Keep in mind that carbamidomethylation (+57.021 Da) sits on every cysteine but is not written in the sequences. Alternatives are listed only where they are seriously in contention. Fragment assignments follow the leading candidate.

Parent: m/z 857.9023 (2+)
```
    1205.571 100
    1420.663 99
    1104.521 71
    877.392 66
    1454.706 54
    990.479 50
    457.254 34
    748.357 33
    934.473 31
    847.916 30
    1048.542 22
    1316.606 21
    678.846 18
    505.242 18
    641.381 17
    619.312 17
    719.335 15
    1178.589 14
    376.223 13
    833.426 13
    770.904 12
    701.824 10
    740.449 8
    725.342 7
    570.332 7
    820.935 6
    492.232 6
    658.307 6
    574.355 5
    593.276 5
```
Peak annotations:
376.22 y4
619.31 y6
748.36 y7
877.39 y8
990.48 y9
1104.52 y10
1205.57 y11
1420.66 y13
725.34 b6
1316.61 y12-17
658.31 y12-18^2+
701.82 y13-18^2+
492.23 b4-18
593.28 b5-18
Likeliest peptide: FFSQTNLEENEAASK
Reliability: high
Also possible: nothing close
Modifications: none
Elemental formula: C74H111N19O28
Calculated mass: 1713.7846 Da
Precursor error: +3.2 ppm
Share of listed intensity explained: 62%
Bond coverage: 8 of 14
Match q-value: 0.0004
Precursor neutral mass: 1713.790 Da

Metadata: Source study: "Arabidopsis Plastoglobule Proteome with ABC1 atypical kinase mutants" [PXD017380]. Biological source: Arabidopsis thaliana. Sample details: strain: Col-0; time: 2.5 weeks growth; medium: soil, 16 hour photoperiod. The protein sample was treated with trypsin for digestion. The instrument used was Q Exactive.